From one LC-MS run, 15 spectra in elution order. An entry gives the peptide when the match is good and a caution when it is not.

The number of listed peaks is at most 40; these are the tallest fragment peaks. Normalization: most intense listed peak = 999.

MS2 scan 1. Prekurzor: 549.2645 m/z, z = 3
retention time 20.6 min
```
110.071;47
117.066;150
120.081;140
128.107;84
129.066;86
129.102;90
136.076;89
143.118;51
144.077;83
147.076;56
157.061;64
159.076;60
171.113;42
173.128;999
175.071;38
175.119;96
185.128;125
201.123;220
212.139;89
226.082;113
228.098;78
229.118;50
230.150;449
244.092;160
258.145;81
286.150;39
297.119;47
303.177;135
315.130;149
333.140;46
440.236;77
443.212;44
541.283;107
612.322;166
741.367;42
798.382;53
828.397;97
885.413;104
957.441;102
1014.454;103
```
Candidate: SLSSSAVESE(+57.02)ATHQR
Assignment confidence: low
Alternatives: (+57.02)-SLSSSAVESEATHQR (very low)
Positional isomers that this scan does not fully resolve.
Annotated peaks, assuming the first: 175.119 [y1], 303.177 [y2], 440.236 [y3], 541.283 [y4], 612.322 [y5], 798.382 [y6], 885.413 [y7], 443.212 [y7^2], 1014.454 [y8], 201.123 [b2], 286.150 [y2-NH3], 173.128 [a2], 143.118 [internal AV-CO], 147.076 [internal SS-CO], 157.061 [internal SS-H2O], 159.076 [internal SA], 171.113 [internal AV], 175.071 [internal SS], 229.118 [internal VE], 258.145 [internal SAV], 333.140 [internal SSSA], 110.071 [Imm-H]

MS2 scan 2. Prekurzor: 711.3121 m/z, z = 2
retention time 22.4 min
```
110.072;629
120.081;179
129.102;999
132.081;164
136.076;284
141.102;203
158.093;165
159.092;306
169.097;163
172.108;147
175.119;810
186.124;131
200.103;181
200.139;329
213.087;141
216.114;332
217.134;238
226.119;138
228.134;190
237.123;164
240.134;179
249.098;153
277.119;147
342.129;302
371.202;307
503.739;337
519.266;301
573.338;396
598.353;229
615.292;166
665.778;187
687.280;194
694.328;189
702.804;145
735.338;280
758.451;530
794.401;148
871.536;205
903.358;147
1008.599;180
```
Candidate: (+57.02)-WGDRDSEGTWR
Assignment confidence: low
Alternatives: none
Annotated peaks: 175.119 [y1], 519.266 [y4], 735.338 [y6], 503.739 [y8^2], 687.280 [b5], 903.358 [b7], 158.093 [y1-NH3], 216.114 [a1], 702.804 [p-NH3^2], 159.092 [Imm-W]

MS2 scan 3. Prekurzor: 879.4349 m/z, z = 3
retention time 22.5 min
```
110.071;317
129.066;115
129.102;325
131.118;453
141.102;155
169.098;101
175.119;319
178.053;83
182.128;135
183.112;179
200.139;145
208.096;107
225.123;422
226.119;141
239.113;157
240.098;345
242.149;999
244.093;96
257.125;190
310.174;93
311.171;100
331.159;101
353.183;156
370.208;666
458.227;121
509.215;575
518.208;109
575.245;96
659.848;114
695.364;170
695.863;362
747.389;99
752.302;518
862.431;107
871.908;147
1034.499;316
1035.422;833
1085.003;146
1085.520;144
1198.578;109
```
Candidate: LQQVTSPSRPSHAVIPADQDC(+57.02)SSR
Assignment confidence: high
Alternatives: none
Annotated peaks: 175.119 [y1], 509.215 [y4], 752.302 [y6], 1035.422 [y9], 518.208 [y9^2], 242.149 [b2], 370.208 [b3], 659.848 [b12^2], 695.364 [b13^2], 225.123 [b2-NH3], 353.183 [b3-NH3], 141.102 [internal PA-CO], 169.098 [internal PA], 244.093 [internal DQ], 257.125 [internal QQ], 110.071 [Imm-H]

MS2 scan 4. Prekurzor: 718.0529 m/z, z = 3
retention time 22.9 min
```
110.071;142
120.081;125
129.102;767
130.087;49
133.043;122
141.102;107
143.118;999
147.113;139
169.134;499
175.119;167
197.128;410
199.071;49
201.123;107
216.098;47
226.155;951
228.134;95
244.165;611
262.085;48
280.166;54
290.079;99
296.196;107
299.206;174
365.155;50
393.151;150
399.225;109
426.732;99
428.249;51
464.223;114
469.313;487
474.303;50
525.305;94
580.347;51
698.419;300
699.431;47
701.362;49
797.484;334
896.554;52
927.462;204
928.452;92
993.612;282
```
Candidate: (+57.02)-IKELNNTC(+57.02)EPVVTQPKPK
Assignment confidence: moderate
Alternatives: none
Annotated peaks: 147.113 [y1], 244.165 [y2], 469.313 [y4], 698.419 [y6], 797.484 [y7], 896.554 [y8], 993.612 [y9], 927.462 [y16^2], 299.206 [b2], 428.249 [b3], 129.102 [y1-H2O], 130.087 [y1-NH3], 226.155 [y2-H2O], 580.347 [y5-NH3], 141.102 [b2-H2O^2], 426.732 [b7-H2O^2], 143.118 [a1], 169.134 [internal PV-CO], 197.128 [internal PV], 201.123 [internal VT], 216.098 [internal NT], 228.134 [internal LN], 262.085 [internal TC(+57.02)], 290.079 [internal C(+57.02)E], 296.196 [internal PVV], 525.305 [internal PVVTQ], 133.043 [Imm-C(cam)]

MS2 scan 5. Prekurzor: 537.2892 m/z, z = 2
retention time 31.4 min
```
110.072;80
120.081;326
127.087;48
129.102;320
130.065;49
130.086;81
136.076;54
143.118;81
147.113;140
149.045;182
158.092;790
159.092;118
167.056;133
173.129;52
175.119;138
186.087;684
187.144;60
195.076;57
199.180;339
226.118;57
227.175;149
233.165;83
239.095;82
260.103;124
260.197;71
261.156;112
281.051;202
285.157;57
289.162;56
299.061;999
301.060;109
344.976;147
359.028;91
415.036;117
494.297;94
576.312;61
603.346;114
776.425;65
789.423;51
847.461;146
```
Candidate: (+57.02)-GAVWGATLNK
Assignment confidence: moderate
Alternatives: none
Annotated peaks: 147.113 [y1], 261.156 [y2], 603.346 [y6], 789.423 [y7], 186.087 [b2], 285.157 [b3], 129.102 [y1-H2O], 130.086 [y1-NH3], 158.092 [a2], 159.092 [Imm-W]

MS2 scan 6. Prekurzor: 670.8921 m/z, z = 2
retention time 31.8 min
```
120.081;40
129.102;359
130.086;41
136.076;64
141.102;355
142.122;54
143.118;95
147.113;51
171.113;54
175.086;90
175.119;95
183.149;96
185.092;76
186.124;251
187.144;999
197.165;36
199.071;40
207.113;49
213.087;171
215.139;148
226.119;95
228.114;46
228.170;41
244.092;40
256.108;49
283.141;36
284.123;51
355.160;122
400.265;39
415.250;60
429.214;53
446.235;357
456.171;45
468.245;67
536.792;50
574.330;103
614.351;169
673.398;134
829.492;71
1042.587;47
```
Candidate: K(+57.02)LVESLPQEIK
Assignment confidence: very low
Alternatives: (+57.02)-KLVESLPQEIK (very low)
Positional isomers that this scan does not fully resolve.
Annotated peaks, assuming the first: 147.113 [y1], 1042.587 [y9], 614.351 [b5], 129.102 [y1-H2O], 130.086 [y1-NH3]

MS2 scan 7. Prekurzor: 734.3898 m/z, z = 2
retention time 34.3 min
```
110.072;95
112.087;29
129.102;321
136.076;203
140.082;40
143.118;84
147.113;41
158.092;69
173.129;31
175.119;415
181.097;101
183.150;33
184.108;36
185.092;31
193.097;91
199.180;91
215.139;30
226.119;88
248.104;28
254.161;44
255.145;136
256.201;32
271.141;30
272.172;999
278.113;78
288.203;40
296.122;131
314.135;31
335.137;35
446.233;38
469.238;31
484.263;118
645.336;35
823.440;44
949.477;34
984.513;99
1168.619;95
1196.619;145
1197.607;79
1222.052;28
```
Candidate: (+57.02)-VNGRPLEMIEPR
Assignment confidence: low
Alternatives: none
Annotated peaks: 175.119 [y1], 272.172 [y2], 645.336 [y5], 984.513 [y8], 271.141 [b2], 484.263 [b4], 823.440 [b7], 1196.619 [b10], 158.092 [y1-NH3], 254.161 [y2-H2O], 255.145 [y2-NH3], 469.238 [b8-NH3^2], 129.102 [a1], 1168.619 [a10], 112.087 [Imm-R-NH3]

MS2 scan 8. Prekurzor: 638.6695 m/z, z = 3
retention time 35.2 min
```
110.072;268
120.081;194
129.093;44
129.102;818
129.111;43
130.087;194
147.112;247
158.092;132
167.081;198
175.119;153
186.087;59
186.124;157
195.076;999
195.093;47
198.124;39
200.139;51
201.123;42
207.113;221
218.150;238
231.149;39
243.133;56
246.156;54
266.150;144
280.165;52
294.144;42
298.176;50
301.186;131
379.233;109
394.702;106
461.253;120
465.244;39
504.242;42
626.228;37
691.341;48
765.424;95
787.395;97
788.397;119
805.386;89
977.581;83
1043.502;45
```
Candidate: (+57.02)-AGKFPSLLTHNENMVAK
Assignment confidence: low
Alternatives: none
Annotated peaks: 147.112 [y1], 218.150 [y2], 691.341 [y6], 805.386 [y7], 1043.502 [y9], 186.087 [b2], 461.253 [b4], 129.102 [y1-H2O], 130.087 [y1-NH3], 200.139 [y2-H2O], 201.123 [y2-NH3], 158.092 [a2], 280.165 [internal PSL-H2O], 298.176 [internal PSL], 110.072 [Imm-H], 120.081 [Imm-F]

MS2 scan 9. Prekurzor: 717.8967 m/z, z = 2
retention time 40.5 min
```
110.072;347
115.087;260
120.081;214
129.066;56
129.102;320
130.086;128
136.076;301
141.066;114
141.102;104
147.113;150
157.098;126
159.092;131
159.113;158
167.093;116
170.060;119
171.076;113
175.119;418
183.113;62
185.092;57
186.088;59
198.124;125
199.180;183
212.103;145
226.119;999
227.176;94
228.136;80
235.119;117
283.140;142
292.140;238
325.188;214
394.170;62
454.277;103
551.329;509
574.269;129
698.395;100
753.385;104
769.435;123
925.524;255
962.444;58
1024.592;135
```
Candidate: ANPQVGVAFPH(+57.02)IK
Assignment confidence: moderate
Alternatives: none
Annotated peaks: 147.113 [y1], 454.277 [y3], 551.329 [y4], 698.395 [y5], 769.435 [y6], 925.524 [y8], 1024.592 [y9], 186.088 [b2], 283.140 [b3], 129.102 [y1-H2O], 130.086 [y1-NH3], 394.170 [b4-NH3], 228.136 [internal GVA], 325.188 [internal PQV], 110.072 [Imm-H], 120.081 [Imm-F]

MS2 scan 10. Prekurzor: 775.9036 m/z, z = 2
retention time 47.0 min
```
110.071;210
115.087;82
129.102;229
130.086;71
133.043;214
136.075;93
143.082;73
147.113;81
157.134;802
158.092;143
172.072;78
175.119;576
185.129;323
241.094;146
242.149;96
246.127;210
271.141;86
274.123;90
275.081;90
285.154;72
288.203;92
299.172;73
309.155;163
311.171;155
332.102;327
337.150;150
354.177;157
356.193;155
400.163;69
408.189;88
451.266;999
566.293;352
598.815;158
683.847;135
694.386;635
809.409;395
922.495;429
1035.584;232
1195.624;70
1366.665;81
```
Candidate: ALGNC(+57.02)ILDKDYLR
Assignment confidence: very high
Alternatives: none
Annotated peaks: 175.119 [y1], 288.203 [y2], 451.266 [y3], 566.293 [y4], 694.386 [y5], 809.409 [y6], 922.495 [y7], 1035.584 [y8], 1195.624 [y9], 1366.665 [y11], 683.847 [y11^2], 185.129 [b2], 242.149 [b3], 356.193 [b4], 158.092 [y1-NH3], 157.134 [a2], 172.072 [internal GN], 246.127 [internal C(+57.02)I-CO], 274.123 [internal C(+57.02)I], 275.081 [internal NC(+57.02)], 285.154 [internal LGN], 332.102 [internal GNC(+57.02)], 133.043 [Imm-C(cam)], 136.075 [Imm-Y]

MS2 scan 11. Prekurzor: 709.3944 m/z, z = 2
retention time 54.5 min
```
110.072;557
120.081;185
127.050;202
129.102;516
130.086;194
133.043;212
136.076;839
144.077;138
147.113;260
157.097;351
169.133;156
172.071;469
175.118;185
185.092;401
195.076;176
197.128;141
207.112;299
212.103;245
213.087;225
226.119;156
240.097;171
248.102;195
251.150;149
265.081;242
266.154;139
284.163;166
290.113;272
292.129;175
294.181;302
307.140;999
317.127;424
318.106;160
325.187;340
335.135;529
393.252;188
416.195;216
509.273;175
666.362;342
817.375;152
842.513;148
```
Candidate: (+57.02)-NYIQGINLVQAK
Assignment confidence: very low
Alternatives: none
Annotated peaks: 147.113 [y1], 842.513 [y8], 172.071 [b1], 335.135 [b2], 129.102 [y1-H2O], 130.086 [y1-NH3], 317.127 [b2-H2O], 318.106 [b2-NH3], 144.077 [a1], 307.140 [a2], 136.076 [Imm-Y]

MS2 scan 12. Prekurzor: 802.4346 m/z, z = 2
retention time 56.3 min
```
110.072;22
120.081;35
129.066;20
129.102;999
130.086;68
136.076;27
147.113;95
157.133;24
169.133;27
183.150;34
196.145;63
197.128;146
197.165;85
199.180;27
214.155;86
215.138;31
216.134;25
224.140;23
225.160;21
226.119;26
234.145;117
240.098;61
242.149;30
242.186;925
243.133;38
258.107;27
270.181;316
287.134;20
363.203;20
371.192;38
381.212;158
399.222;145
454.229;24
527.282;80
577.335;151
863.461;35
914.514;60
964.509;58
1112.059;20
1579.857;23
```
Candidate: (+57.02)-VLEQLTGQTPVFSK
Assignment confidence: moderate
Alternatives: none
Annotated peaks: 147.113 [y1], 234.145 [y2], 381.212 [y3], 577.335 [y5], 863.461 [y8], 964.509 [y9], 270.181 [b2], 399.222 [b3], 527.282 [b4], 130.086 [y1-NH3], 216.134 [y2-H2O], 363.203 [y3-H2O], 129.102 [a1], 242.186 [a2], 169.133 [internal PV-CO], 197.128 [internal PV], 214.155 [internal QL-CO], 215.138 [internal LT], 240.098 [internal EQ-H2O], 242.149 [internal QL], 243.133 [internal LE], 258.107 [internal EQ], 287.134 [internal TGQ], 371.192 [internal LEQ], 120.081 [Imm-F]

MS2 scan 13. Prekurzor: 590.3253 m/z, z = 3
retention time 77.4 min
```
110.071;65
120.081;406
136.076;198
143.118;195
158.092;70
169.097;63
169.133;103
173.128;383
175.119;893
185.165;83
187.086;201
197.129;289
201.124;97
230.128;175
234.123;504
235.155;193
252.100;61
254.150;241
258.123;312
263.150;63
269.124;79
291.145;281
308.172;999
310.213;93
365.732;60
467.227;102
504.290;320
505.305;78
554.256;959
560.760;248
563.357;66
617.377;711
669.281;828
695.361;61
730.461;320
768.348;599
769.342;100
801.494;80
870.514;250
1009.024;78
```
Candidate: (+57.02)-LHPVILASIVDSYER
Assignment confidence: low
Alternatives: LH(+57.02)PVILASIVDSYER (very low)
Positional isomers that this scan does not fully resolve.
Annotated peaks, assuming the first: 175.119 [y1], 467.227 [y3], 554.256 [y4], 669.281 [y5], 768.348 [y6], 308.172 [b2], 504.290 [b4], 617.377 [b5], 730.461 [b6], 365.732 [b6^2], 801.494 [b7], 158.092 [y1-NH3], 870.514 [b8-H2O], 143.118 [a1], 169.133 [internal PV-CO], 173.128 [internal SI-CO], 197.129 [internal PV], 201.124 [internal SI], 310.213 [internal PVI], 110.071 [Imm-H], 136.076 [Imm-Y]

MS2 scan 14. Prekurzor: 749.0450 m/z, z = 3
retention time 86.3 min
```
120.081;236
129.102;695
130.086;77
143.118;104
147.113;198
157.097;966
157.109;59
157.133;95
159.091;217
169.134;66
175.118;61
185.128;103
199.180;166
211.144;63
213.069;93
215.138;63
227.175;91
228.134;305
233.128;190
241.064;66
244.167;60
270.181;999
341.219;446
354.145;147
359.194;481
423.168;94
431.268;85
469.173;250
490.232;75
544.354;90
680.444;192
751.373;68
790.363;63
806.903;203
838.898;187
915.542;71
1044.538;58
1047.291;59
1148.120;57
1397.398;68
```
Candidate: (+43.01)-LLALDPMM(+15.99)EQEIEEIRQK
Assignment confidence: low
Alternatives: (+43.01)-LLALDPM(+15.99)MEQEIEEIRQK (very low)
Positional isomers that this scan does not fully resolve.
Annotated peaks, assuming the first: 147.113 [y1], 431.268 [y3], 544.354 [y4], 790.363 [y12^2], 838.898 [y13^2], 157.097 [b1], 270.181 [b2], 341.219 [b3], 130.086 [y1-NH3], 806.903 [y13-CH4SO^2], 129.102 [a1], 157.133 [internal LA-CO], 185.128 [internal LA]

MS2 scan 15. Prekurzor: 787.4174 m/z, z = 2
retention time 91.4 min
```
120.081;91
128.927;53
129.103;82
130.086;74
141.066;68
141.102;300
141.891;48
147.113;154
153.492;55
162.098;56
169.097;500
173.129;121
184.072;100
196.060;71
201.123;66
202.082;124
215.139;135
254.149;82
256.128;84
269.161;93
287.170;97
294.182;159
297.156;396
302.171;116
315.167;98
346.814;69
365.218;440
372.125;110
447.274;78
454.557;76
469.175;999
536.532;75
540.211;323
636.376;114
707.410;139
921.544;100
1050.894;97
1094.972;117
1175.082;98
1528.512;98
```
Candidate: C(+39.99)LDPALTIAASLAFK
Assignment confidence: moderate
Alternatives: none
Annotated peaks: 147.113 [y1], 294.182 [y2], 365.218 [y3], 636.376 [y6], 707.410 [y7], 921.544 [y9], 372.125 [b3], 469.175 [b4], 540.211 [b5], 129.103 [y1-H2O], 130.086 [y1-NH3], 141.102 [internal PA-CO], 169.097 [internal PA], 173.129 [internal SL-CO], 201.123 [internal SL], 215.139 [internal LT], 120.081 [Imm-F]

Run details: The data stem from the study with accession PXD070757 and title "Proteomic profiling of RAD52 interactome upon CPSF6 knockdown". Species of origin: Homo sapiens. Conditions of this sample: strain: HEK293T; material: cells; treatment: RAD52-FLAG bait; extract: anti-FLAG immunoprecipitation. Proteins were digested with trypsin. The instrument in this experiment was Q Exactive; ions were fragmented by HCD.